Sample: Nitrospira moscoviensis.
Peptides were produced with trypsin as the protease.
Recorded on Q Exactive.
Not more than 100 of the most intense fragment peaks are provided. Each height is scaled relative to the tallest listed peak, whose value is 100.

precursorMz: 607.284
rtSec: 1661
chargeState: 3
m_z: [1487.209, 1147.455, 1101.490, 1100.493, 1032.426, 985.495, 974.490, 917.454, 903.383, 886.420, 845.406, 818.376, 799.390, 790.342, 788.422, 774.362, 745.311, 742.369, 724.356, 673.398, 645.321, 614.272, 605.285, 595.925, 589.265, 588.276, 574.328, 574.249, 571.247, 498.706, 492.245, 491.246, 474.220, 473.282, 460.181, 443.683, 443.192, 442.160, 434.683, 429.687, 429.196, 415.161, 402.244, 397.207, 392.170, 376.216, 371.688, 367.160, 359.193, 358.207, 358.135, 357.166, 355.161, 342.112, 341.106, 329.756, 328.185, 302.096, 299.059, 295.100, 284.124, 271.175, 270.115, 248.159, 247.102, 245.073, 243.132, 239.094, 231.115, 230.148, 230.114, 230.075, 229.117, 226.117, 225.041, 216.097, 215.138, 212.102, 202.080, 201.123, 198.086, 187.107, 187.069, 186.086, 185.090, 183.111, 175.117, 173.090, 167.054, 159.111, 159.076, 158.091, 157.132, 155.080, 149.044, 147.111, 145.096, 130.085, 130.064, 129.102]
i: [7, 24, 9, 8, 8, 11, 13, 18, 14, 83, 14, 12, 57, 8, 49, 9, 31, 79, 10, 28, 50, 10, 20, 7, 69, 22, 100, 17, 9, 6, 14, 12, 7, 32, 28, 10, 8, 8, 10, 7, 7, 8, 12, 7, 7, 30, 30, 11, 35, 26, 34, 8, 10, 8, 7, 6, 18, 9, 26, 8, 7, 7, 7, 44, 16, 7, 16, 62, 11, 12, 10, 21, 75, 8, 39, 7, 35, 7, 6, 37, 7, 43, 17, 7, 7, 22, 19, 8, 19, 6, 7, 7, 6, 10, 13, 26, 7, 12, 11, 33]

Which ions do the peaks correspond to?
[(158.09, "y1-NH3+"), (175.12, "y1+"), (230.08, "GDG internal"), (230.11, "b5++"), (271.18, "y2-NH3+"), (302.10, "GED internal"), (402.24, "y3+"), (443.19, "b10-H2O++"), (443.68, "b10-NH3++"), (473.28, "y4+"), (574.25, "b6+"), (574.33, "y5+"), (588.28, "y17+++"), (673.40, "y6+"), (745.31, "b8+"), (788.42, "y7+"), (903.38, "b10+"), (917.45, "y8+"), (974.49, "y9+"), (1032.43, "b11+"), (1147.46, "b12+")]

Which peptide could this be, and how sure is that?
GSTRGDGNTGEDVTANLR [0.99]
Looks chimeric with: LDVSGPPGDQTK, 2+, precursor 607.31. Ions: y1+ 147.11, b2+ 229.12, y2+ 248.16, b3+ 328.19, y3+ 376.22, y4+ 491.25, y6+ 645.32, y7+ 742.37, y8+ 799.39, y9+ 886.42, y10+ 985.50